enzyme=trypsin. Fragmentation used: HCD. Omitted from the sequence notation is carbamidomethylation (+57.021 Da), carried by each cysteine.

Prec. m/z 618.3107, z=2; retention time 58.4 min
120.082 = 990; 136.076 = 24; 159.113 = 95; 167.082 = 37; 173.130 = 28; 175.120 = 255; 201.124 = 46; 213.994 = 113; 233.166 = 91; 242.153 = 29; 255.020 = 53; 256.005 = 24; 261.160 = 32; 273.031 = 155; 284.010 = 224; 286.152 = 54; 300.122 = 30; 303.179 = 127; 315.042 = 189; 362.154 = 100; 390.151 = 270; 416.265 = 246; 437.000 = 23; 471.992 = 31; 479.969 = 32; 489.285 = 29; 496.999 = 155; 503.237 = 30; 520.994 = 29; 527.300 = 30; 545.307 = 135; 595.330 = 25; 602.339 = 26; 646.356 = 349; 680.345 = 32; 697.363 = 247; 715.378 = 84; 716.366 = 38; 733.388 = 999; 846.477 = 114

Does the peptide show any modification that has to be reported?
Reportable modification: yes; cyclisation to pyroglutamate on the N-terminus.

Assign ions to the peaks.
y1 175.12, y2 303.18, y3 416.27, y4 545.31, y5 646.36, y6 733.39, y7 846.48, b3 390.15, b4 503.24, y2-NH3 286.15, y4-H2O 527.30, y6-H2O 715.38, y6-NH3 716.37, a3 362.15, internal LS-CO 173.13, internal LS 201.12, internal FL-CO 233.17, internal LQ 242.15, internal FL 261.16, imm F 120.08

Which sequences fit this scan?
[Gln->pyro-Glu]-QMFLSTELQR [confident, 99%]

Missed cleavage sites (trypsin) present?
Missed sites: 0.